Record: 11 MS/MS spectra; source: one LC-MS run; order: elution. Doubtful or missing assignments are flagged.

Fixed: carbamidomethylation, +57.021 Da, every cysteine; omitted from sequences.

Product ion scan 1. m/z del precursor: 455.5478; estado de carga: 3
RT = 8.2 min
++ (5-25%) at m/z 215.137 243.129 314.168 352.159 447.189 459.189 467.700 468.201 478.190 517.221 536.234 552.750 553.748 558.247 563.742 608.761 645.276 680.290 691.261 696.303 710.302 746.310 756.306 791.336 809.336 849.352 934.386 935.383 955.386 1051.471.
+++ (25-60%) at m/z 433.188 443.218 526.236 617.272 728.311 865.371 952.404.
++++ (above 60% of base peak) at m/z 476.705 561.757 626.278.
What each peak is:
- y3, 443.218
- y4, 558.247
- y5, 645.276
- y6, 728.311
- y7, 865.371
- y7 2+, 433.188
- y8, 952.404
- y8 2+, 476.705
- y9, 1051.471
- y9 2+, 526.236
- y10 2+, 561.757
- y11 2+, 626.278
- b2, 243.129
- b3, 314.168
- y6-H2O, 710.302
- y8-H2O, 934.386
- y8-NH3, 935.383
- y8-H2O 2+, 467.700
- y10-H2O 2+, 552.750
- y11-H2O 2+, 617.272
- a2, 215.137
Match: LEAVSHT[-18.0106]SDMHR (prob. 90%)
Modified residues: dehydration on T7; Elemental formula: C56H89N19O19S; Monoisotopic mass: 1363.6303 Da; Cleavages seen: 9 of 11; Protein: Adenylyl cyclase-associated protein 1 (CAP1, Q01518); Position in protein: 18-29; Residues the ladder does not order: M10-R12

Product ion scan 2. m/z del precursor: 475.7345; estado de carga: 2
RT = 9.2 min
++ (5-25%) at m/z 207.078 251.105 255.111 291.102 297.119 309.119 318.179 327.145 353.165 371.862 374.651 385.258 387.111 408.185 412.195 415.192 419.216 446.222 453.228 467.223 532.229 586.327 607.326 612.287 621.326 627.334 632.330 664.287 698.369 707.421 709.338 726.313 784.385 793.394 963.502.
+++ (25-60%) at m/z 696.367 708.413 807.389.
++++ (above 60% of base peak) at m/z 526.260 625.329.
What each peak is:
- y4, 526.260
- y5, 625.329
- y6, 696.367
- b3, 255.111
- y5-H2O, 607.326
- y7-NH3, 807.389
- b4-NH3, 309.119
- b5-NH3, 408.185
- prec-NH3 2+, 467.223
- SY internal, 251.105
Match: GS[-18.0106]QAVSYTR (prob. 40%)

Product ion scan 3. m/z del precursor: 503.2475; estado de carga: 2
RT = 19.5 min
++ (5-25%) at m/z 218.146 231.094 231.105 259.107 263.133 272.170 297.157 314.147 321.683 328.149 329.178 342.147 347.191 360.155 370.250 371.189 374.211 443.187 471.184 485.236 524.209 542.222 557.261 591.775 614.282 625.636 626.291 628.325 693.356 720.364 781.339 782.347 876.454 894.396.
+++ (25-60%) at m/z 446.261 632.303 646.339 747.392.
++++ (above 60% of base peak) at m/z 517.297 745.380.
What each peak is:
- y2, 218.146
- y3, 347.191
- y4, 446.261
- y5, 517.297
- y6, 646.339
- y7, 747.392
- b2, 259.107
- b3, 360.155
- y3-H2O, 329.178
- y6-H2O, 628.325
- y8-H2O, 876.454
- b3-H2O, 342.147
- b4-H2O, 471.184
- b5-H2O, 542.222
- AVEA internal, 371.189
Match: [-18.0106]-EFTEAVEAK (prob. 75%)

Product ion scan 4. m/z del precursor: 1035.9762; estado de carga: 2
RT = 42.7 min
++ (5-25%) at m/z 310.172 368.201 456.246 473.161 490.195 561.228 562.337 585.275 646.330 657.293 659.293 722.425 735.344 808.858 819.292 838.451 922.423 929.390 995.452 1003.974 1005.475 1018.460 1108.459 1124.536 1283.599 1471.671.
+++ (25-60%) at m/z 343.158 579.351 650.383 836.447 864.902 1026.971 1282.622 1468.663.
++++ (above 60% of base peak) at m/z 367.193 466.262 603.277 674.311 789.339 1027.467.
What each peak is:
- y2, 310.172
- y3, 367.193
- y4, 466.262
- y5, 579.351
- y6, 650.383
- y8, 836.447
- y10, 1124.536
- y12, 1282.622
- y14, 1468.663
- y16 2+, 864.902
- b3, 343.158
- b4, 456.246
- b5, 603.277
- b6, 674.311
- b7, 789.339
- b5-H2O, 585.275
- b6-NH3, 657.293
- b9-H2O, 929.390
- prec-CH4SO 2+, 1003.974
- prec-H2O 2+, 1026.971
- prec-NH3 2+, 1027.467
- DNLM[+15.9949] internal, 490.195
Match: IDNLM[+15.9949]ADGTCQDAAIVGYK (prob. 99%)
Modified residues: oxidation on M5; Elemental formula: C86H139N23O32S2; Monoisotopic mass: 2069.9398 Da; Cleavages seen: 12 of 18; Protein: Profilin-1 (PFN1, P07737); Position in protein: 8-26; Residues the ladder does not order: I1-N3, G8-T9, C10-Q11, D12-A13, Y18-K19

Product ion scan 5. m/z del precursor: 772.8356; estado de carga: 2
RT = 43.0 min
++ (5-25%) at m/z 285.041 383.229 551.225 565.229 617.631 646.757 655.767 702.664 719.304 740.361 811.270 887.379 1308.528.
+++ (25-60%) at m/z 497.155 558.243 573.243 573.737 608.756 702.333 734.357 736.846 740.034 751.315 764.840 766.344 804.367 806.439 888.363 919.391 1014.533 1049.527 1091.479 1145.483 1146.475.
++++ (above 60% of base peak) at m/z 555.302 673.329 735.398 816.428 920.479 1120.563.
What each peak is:
- b5, 551.225
- b12, 1145.483
- b12 2+, 573.243
- b13, 1308.528
Match: GYGLCHGSAGNAYAF (prob. 55%)

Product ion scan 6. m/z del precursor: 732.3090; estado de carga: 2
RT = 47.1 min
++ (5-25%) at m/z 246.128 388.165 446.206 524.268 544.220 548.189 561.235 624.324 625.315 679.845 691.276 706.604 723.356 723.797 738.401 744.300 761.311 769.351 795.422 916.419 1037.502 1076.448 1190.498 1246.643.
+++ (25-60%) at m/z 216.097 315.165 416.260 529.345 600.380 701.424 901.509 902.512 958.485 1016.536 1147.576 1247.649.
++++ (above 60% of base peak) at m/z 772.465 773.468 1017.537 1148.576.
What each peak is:
- y6, 769.351
- y7, 916.419
- y8, 1076.448
- y9, 1190.498
- b3, 388.165
- b4, 548.189
- a2, 246.128
- prec-NH3 2+, 723.797
Match: CLNCFCDLYAK (prob. 85%)
Modified residues: only the fixed ones; Elemental formula: C62H94N16O19S3; Monoisotopic mass: 1462.6043 Da; Cleavages seen: 4 of 10; Protein: Four and a half LIM domains protein 2 (FHL2, Q14192); Position in protein: 209-219; Residues the ladder does not order: C1-L2, C6-K11

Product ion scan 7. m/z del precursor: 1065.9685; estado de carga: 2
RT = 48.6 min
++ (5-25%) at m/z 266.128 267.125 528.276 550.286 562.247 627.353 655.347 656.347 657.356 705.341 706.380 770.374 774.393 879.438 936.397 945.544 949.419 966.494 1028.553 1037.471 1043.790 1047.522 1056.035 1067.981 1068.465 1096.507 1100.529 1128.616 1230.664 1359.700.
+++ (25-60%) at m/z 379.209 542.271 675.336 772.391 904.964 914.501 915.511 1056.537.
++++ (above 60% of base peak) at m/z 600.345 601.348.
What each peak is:
- y6, 705.341
- y8, 949.419
- b5, 562.247
- b6, 675.336
Match: FLGDELYEQSDEEQDSVK (prob. 60%)

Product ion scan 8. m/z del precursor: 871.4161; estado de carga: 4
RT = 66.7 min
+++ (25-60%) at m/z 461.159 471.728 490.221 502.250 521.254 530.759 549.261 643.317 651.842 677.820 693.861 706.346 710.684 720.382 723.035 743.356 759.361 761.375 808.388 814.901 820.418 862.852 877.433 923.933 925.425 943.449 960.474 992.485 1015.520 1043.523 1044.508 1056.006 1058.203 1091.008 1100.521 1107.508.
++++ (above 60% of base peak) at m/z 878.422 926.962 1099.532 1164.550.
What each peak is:
- y13 2+, 706.346
- y16 2+, 877.433
- y17 2+, 926.962
- y19 2+, 1056.006
- y20 2+, 1099.532
- b6, 743.356
- b8 2+, 471.728
- b11 2+, 643.317
- b20 2+, 1100.521
- y20-NH3 2+, 1091.008
- b8-NH3, 925.425
- b12-H2O 2+, 677.820
Match: KEEQEVQATLESEEVDLNAGLHGNWTLEN[+0.9840]AK (prob. 35%) / KEEQEVQATLESEEVDLNAGLHGN[+0.9840]WTLENAK (prob. 35%) / KEEQEVQATLESEEVDLN[+0.9840]AGLHGNWTLENAK (prob. 5%)
Localization is not certain.

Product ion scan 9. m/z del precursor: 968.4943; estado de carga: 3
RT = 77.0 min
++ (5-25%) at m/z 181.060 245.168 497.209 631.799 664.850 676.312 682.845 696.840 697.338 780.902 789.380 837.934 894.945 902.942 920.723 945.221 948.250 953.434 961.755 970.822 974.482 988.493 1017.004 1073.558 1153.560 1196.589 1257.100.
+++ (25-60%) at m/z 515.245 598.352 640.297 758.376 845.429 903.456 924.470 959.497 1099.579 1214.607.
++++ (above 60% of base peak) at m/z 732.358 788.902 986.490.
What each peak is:
- y6, 598.352
- y7, 758.376
- y9, 986.490
- y10, 1099.579
- y11, 1214.607
- b12 2+, 640.297
- b13 2+, 696.840
- b14 2+, 732.358
- b15 2+, 788.902
- b16 2+, 845.429
- b17 2+, 902.942
- b18 2+, 959.497
- b19 2+, 1017.004
- b20 2+, 1073.558
- b21 2+, 1153.560
- y11-H2O, 1196.589
- b8-H2O, 789.380
- b13 2+ isotope, 697.338
Match: LAHGLAEDENTQIALLDIDICGPSIPK (prob. 90%)
Modified residues: only the fixed ones; Elemental formula: C126H207N33O43S; Monoisotopic mass: 2902.4746 Da; Cleavages seen: 10 of 26; Protein: Cytosolic Fe-S cluster assembly factor NUBP1 (NUBP1, P53384); Position in protein: 75-101; Residues the ladder does not order: L1-Q12, G22-K27

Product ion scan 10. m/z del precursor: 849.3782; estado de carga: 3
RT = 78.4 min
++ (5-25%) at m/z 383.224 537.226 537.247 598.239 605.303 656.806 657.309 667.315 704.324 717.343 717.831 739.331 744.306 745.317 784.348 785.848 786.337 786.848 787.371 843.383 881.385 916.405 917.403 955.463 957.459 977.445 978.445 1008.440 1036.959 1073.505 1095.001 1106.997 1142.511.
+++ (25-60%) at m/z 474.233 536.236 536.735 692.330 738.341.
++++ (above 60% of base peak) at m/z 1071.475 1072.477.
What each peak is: none
Match: no confident match

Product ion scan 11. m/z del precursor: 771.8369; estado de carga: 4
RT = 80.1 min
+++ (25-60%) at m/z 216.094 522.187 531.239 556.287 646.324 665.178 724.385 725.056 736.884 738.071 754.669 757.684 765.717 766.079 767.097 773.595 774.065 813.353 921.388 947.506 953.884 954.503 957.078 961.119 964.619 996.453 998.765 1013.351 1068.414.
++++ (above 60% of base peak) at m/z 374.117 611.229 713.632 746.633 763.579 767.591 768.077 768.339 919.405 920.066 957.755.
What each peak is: none
Match: no confident match

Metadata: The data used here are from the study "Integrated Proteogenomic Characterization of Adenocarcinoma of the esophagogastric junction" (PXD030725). Sample: Homo sapiens. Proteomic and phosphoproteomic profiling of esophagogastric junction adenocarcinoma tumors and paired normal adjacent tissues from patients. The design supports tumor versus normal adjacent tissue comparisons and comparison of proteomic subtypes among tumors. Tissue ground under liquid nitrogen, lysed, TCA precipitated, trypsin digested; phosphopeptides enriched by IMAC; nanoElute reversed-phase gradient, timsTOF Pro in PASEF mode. The sample: material: esophagogastric junction tissue. The proteins were cleaved with trypsin.